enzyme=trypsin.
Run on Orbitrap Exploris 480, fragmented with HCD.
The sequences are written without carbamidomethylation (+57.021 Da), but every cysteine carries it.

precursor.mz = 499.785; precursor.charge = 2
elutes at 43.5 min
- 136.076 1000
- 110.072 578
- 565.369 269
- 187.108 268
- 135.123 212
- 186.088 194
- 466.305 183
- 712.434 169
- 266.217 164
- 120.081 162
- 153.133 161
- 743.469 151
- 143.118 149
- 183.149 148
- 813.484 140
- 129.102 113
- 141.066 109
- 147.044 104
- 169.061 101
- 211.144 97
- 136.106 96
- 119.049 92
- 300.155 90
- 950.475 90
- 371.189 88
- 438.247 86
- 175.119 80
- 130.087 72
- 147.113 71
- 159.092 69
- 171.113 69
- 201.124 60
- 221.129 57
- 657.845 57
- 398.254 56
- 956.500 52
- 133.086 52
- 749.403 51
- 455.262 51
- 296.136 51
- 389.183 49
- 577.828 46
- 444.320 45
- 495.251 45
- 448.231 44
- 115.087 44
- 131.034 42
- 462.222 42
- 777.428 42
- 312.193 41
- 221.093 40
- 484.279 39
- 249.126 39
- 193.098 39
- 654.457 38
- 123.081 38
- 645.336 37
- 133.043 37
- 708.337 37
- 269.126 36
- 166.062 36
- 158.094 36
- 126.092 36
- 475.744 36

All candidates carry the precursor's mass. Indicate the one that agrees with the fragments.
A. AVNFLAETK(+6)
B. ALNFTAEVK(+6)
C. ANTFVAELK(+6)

The peptide is ANTFVAELK(+6) (C). b and y ions matched in the spectrum: 2 for A, 1 for B and 7 for C.

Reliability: high
Peak annotations: imm(F) 120.08, y_1-H2O 135.12, y_1-NH3 136.11, y_1 153.13, a_2 158.09, b_2-NH3 169.06, b_2 186.09, y_2 266.22, b_3-H2O 269.13, internal VAE 300.16, y_8-H2O 2+ 455.26, y_4 466.31, y_5 565.37, y_6 712.43, y_7 813.48